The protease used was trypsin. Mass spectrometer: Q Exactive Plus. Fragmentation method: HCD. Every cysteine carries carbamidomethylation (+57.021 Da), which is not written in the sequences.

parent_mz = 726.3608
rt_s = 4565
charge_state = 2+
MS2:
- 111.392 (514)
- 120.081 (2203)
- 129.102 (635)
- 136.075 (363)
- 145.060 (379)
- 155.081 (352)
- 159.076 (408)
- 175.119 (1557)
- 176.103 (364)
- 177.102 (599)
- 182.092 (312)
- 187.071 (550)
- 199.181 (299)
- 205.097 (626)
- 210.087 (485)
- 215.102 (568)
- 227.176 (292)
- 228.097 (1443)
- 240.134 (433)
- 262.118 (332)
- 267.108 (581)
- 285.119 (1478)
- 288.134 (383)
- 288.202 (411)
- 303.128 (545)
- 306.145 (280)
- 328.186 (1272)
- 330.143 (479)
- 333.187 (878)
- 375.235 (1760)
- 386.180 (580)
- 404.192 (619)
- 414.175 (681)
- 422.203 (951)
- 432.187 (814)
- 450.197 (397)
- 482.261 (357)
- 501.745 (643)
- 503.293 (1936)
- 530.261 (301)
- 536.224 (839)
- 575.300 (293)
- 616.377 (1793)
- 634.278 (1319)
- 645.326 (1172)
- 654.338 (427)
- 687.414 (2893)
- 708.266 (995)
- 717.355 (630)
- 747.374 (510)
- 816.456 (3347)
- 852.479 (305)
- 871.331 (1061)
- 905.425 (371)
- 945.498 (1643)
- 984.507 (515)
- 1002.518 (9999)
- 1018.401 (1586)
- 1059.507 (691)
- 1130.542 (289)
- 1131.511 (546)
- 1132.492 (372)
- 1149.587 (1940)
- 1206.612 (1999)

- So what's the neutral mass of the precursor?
  Applying (m/z − 1.00728) × 2 yields 1450.707 Da.

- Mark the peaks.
  120.081  imm. F
145.060  b2
159.076  int TG
175.119  y1
177.102  int GF-CO
187.071  int GE
205.097  int GF
228.097  b3-H2O
262.118  int GFG
285.119  b4-H2O
288.134  int TGF-H2O
288.202  y2
303.128  b4
306.145  int TGF
375.235  y3
422.203  a5
432.187  b5-H2O
450.197  b5
503.293  y4
575.300  y10 2+
616.377  y5
645.326  y12-H2O 2+
654.338  y12 2+
687.414  y6
717.355  parent-H2O 2+
816.456  y7
945.498  y8
984.507  y9-H2O
1002.518  y9
1149.587  y10
1206.612  y11

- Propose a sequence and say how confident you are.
    GSTGFGEEALQSLR: 99%

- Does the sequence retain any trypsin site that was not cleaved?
  No, none.

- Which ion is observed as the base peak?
  The ion y9 accounts for m/z 1002.518: the last 9 residues (GEEALQSLR), charge 1+.

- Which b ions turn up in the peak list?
  b2, b4 and b5.

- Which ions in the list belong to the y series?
  y1, y2, y3, y4, y5, y6, y7, y8, y9, y10, y11 and y12.